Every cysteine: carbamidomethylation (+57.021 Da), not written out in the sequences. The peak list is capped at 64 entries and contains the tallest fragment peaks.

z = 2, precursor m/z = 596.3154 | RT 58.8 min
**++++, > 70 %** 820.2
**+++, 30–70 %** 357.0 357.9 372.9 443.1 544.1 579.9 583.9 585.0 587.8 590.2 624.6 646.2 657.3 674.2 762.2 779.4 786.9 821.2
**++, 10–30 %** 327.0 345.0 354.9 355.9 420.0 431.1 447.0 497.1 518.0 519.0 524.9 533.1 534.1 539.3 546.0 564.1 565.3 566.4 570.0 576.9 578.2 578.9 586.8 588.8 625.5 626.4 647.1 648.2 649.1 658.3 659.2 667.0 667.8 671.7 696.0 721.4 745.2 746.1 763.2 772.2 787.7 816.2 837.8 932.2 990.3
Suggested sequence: M(+15.99)LDAVLINMR (prob. 65%); M(+15.99)LDAVLLNMR (prob. 25%)
The I/L forms fit the peaks equally well.
Observed mass: 1190.616 Da
Fragment ions, taking the likeliest candidate: {"b3-H2O": 357.9, "y6^2": 372.9, "y3": 420.0, "b4": 447.0, "y4": 533.1, "b5": 546.0, "y5": 646.2, "y5 13C": 647.1, "b6": 659.2, "y6": 745.2, "y6 13C": 746.1, "b7": 772.2, "y7": 816.2}

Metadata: The digesting enzyme was trypsin. The data were collected using CID fragmentation. The fragment scans are low resolution (about ±0.5 m/z).